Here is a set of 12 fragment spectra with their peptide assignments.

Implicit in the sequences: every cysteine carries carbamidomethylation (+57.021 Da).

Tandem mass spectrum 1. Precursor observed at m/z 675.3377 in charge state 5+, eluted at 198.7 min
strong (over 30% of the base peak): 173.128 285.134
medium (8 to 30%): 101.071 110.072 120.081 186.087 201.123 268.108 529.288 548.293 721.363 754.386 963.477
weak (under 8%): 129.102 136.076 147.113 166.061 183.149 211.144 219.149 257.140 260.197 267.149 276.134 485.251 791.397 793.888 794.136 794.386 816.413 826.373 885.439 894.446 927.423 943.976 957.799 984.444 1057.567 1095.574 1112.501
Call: SLFHPEDTGQVFQVSHSFPHPLYDM(ox)SLLK
P(correct): 0.90
Order not shown by the fragments: S1-L2, F3-H4, P5-D7, F12-Q13, S15-H20, P21-L22, Y23-L27
Fragment matches:
101.071: Q immonium
110.072: H immonium
120.081: F immonium
129.102: y1-H2O
136.076: Y immonium
147.113: y1
173.128: a2
183.149: internal PL-CO
186.087: internal GQ
201.123: b2
211.144: internal PL
257.140: internal FH-CO
260.197: y2
276.134: internal FQ
285.134: internal FH
485.251: b4
548.293: y9++
721.363: y18+++
754.386: y19+++
826.373: b7
885.439: y7
894.446: y15++
927.423: b8
943.976: y16++
963.477: y25+++
984.444: b9
1095.574: y9
1112.501: b10

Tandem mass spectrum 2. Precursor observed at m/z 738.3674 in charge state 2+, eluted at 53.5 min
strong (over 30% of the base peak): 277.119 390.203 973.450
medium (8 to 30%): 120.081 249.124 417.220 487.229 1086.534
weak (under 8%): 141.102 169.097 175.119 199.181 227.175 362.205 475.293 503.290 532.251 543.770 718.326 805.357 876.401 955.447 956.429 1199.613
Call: FEIIPASWDQNR
P(correct): 0.99
Order not shown by the fragments: F1-E2, Q10-N11
Fragment matches:
120.081: F immonium
141.102: internal PA-CO
169.097: internal PA
175.119: y1
199.181: internal II-CO
227.175: internal II
249.124: a2
277.119: b2
362.205: a3
390.203: b3
417.220: y3
475.293: a4
487.229: y8++
503.290: b4
532.251: y4
543.770: y9++
718.326: y5
805.357: y6
876.401: y7
955.447: y8-H2O
956.429: y8-NH3
973.450: y8
1086.534: y9
1199.613: y10

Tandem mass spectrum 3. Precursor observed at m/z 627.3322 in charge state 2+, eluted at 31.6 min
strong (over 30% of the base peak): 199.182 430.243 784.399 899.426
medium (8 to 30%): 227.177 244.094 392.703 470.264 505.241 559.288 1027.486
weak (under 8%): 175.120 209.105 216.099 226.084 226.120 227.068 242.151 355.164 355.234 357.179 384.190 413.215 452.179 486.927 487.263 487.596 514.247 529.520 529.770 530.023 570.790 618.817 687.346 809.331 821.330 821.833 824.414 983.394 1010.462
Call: LLQDPQEPSAR
P(correct): 0.99
Order not shown by the fragments: P8-A10
Fragment matches:
175.120: y1
199.182: a2
216.099: internal QD-CO
226.120: internal PQ
227.177: b2
242.151: internal LQ
244.094: internal QD
355.164: internal PQE
355.234: b3
357.179: internal LQD
384.190: y7-NH3++
392.703: y7++
413.215: y4-NH3
430.243: y4
470.264: b4
505.241: y9-H2O++
514.247: y9++
559.288: y5
570.790: y10++
618.817: parent-NH3++
687.346: y6
784.399: y7
824.414: b7
899.426: y8
1010.462: y9-NH3
1027.486: y9

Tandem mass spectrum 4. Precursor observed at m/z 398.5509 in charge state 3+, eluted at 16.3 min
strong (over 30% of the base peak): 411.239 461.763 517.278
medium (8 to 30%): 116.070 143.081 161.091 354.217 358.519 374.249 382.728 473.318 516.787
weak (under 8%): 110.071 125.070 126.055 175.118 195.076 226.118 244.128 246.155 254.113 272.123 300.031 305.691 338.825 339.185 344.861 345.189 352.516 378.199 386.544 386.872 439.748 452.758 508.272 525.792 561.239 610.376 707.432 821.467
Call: (ac)-TQTGGPHVKAR
P(correct): 0.99
Order not shown by the fragments: none
Fragment matches:
110.071: H immonium
116.070: a1
175.118: y1
244.128: a2
246.155: y2
254.113: b2-H2O
272.123: b2
305.691: y5++
354.217: y6++
374.249: y3
382.728: y7++
411.239: y8++
452.758: y9-H2O++
461.763: y9++
473.318: y4
516.787: y10-H2O++
517.278: y10-NH3++
525.792: y10++
610.376: y5
707.432: y6
821.467: y8

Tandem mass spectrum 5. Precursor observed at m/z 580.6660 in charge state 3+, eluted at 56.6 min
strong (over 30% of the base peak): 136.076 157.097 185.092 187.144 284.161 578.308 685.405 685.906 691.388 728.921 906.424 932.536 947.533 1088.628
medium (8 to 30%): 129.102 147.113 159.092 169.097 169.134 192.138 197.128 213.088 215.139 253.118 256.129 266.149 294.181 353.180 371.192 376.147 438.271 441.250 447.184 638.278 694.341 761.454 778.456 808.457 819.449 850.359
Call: SPVSPALGVLQLHFFK
P(correct): 0.99
Order not shown by the fragments: S1-P2, P5-L7, G8-V9
Fragment matches:
129.102: y1-H2O
147.113: y1
157.097: a2
169.097: internal PA
169.134: internal PV-CO
185.092: b2
197.128: internal PV
256.129: internal SPA
266.149: b3-H2O
284.161: b3
294.181: y2
353.180: b4-H2O
371.192: b4
438.271: internal PALGV
441.250: y3
578.308: y4
685.405: y12++
685.906: y12++ isotope
691.388: y5
728.921: y13++
778.456: y14++
808.457: b9
819.449: y6
932.536: y7
1088.628: y9

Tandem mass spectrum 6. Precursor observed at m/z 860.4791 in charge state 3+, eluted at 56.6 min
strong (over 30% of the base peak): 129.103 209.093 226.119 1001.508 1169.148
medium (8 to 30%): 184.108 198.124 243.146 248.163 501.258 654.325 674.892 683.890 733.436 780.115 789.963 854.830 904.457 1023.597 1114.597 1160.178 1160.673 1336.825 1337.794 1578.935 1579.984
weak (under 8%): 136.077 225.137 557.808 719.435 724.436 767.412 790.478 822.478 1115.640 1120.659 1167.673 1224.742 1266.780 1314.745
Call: NKPSLIRDLLDTVLPHLYNETK
P(correct): 0.90
Order not shown by the fragments: N1-K2, P3-T12, H16-E20, T21-K22
Fragment matches:
129.103: y1-H2O
136.077: Y immonium
225.137: b2-H2O
226.119: b2-NH3
243.146: b2
248.163: y2
501.258: y8++
557.808: y9++
674.892: b12-H2O++
683.890: b12++
733.436: b13++
789.963: b14++
904.457: y7
1001.508: y8
1114.597: y9
1169.148: y20++
1578.935: b14

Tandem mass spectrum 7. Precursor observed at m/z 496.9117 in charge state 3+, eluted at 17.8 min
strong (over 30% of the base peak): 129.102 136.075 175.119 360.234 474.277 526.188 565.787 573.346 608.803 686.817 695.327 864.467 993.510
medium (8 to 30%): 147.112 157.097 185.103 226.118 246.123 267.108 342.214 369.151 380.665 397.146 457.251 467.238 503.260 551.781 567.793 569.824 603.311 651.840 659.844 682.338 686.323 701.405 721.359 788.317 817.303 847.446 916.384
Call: VGSDHEYQVNGKR
P(correct): 0.99
Order not shown by the fragments: S3-D4, G11-K12
Fragment matches:
129.102: a2
136.075: Y immonium
157.097: b2
175.119: y1
226.118: b3-H2O
267.108: internal HE
360.234: y3
397.146: internal GSDH
457.251: y4-NH3
474.277: y4
565.787: y9++
573.346: y5
686.323: y12-H2O++
686.817: y12-NH3++
695.327: y12++
701.405: y6
788.317: b7
847.446: y7-NH3
864.467: y7
916.384: b8
993.510: y8

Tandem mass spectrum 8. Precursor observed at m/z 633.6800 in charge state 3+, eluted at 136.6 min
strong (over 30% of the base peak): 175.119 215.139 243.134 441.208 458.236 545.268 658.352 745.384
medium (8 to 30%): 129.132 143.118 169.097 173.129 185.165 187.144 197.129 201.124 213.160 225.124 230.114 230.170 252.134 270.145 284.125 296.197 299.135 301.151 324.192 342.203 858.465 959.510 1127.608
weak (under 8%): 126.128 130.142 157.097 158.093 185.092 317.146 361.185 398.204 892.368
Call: EIVLTQSPATLSLSPGER as its M+1 isotope
P(correct): 0.90
Order not shown by the fragments: E1-I2, L4-S7, P8-A9, G16-E17
Fragment matches:
157.097: internal SP-CO
158.093: y1-NH3
169.097: internal PA
173.129: internal LS-CO
175.119: y1
185.092: internal SP
185.165: internal IV-CO
201.124: internal LS
213.160: internal IV
215.139: a2
225.124: b2-H2O
230.114: internal TQ
243.134: b2
252.134: internal PAT-H2O
270.145: internal PAT
284.125: internal PGE
299.135: internal TQS-H2O
317.146: internal TQS
324.192: b3-H2O
342.203: b3
361.185: y3
441.208: y4-NH3
458.236: y4
545.268: y5
658.352: y6
745.384: y7
858.465: y8
959.510: y9
1127.608: y11

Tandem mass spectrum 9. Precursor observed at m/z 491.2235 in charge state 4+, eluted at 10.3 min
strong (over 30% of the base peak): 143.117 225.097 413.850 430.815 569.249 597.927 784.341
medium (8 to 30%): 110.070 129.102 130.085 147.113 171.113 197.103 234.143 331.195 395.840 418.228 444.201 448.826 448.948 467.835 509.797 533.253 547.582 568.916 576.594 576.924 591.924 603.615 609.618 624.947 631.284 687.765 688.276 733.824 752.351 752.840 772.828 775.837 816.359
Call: AVSHTSDM(ox)HRGYADSPSK
P(correct): 0.99
Order not shown by the fragments: A1-V2, S6-A13
Fragment matches:
110.070: H immonium
129.102: y1-H2O
130.085: y1-NH3
143.117: a2
147.113: y1
171.113: b2
197.103: internal SH-CO
225.097: internal SH
234.143: y2
331.195: y3
418.228: y4
533.253: y5
568.916: y15+++
569.249: y15+++ isotope
576.924: b16+++
597.927: y16+++
733.824: y13++
772.828: b14++
775.837: y14-NH3++
784.341: y14++
816.359: b15++

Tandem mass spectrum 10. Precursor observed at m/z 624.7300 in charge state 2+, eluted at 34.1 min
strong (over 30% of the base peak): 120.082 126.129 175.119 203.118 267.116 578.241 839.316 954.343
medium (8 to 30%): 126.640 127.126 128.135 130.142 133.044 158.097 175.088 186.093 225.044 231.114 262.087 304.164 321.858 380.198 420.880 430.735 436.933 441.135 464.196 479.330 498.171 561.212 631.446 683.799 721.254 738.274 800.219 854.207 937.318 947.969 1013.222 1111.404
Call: M(ox)FDTCNCER
P(correct): 0.99
Order not shown by the fragments: M1-F2
Fragment matches:
120.082: F immonium
133.044: C(cam) immonium
175.119: y1
231.114: b2-CH4SO
262.087: internal TC
267.116: a2
304.164: y2
464.196: y3
561.212: y4-NH3
578.241: y4
721.254: y5-NH3
738.274: y5
839.316: y6
937.318: y7-NH3
954.343: y7

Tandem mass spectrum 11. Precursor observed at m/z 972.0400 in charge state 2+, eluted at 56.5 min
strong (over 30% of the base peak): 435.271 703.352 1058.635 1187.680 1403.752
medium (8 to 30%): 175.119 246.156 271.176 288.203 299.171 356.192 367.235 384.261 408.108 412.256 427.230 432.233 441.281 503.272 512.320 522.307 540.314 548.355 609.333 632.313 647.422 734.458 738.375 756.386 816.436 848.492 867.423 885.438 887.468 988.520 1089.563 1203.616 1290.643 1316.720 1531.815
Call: IAGGLGASEEPLNSVLFLR
P(correct): 0.90
Order not shown by the fragments: I1-G4, G6-A7, P11-L12
Fragment matches:
175.119: y1
271.176: y2-NH3
288.203: y2
299.171: b4
384.261: a5
412.256: b5
435.271: y3
512.320: a7
522.307: b7-H2O
540.314: b7
548.355: y4
609.333: b8-H2O
647.422: y5
734.458: y6
738.375: b9-H2O
756.386: b9
848.492: y7
867.423: b10-H2O
885.438: b10
1058.635: y9
1187.680: y10
1316.720: y11
1403.752: y12
1531.815: y14

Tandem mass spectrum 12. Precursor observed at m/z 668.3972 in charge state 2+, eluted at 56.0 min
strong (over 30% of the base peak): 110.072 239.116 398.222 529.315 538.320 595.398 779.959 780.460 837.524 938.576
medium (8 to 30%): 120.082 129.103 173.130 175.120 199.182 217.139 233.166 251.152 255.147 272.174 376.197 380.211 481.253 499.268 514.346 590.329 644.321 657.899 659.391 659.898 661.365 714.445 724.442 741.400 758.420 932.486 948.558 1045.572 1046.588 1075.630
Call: FLHTLEPLIPR
P(correct): 0.99
Order not shown by the fragments: F1-L2, P7-I9
Fragment matches:
110.072: H immonium
120.082: F immonium
175.120: y1
233.166: a2
239.116: internal HT
251.152: internal LH
255.147: y2-NH3
272.174: y2
380.211: b3-H2O
398.222: b3
499.268: b4
529.315: y9-H2O++
538.320: y9++
595.398: y5
659.391: parent-H2O++
659.898: parent-H2O++ isotope
724.442: y6
741.400: b6
837.524: y7
938.576: y8
1075.630: y9

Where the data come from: This sample is of Homo sapiens origin. Fragmentation used: HCD.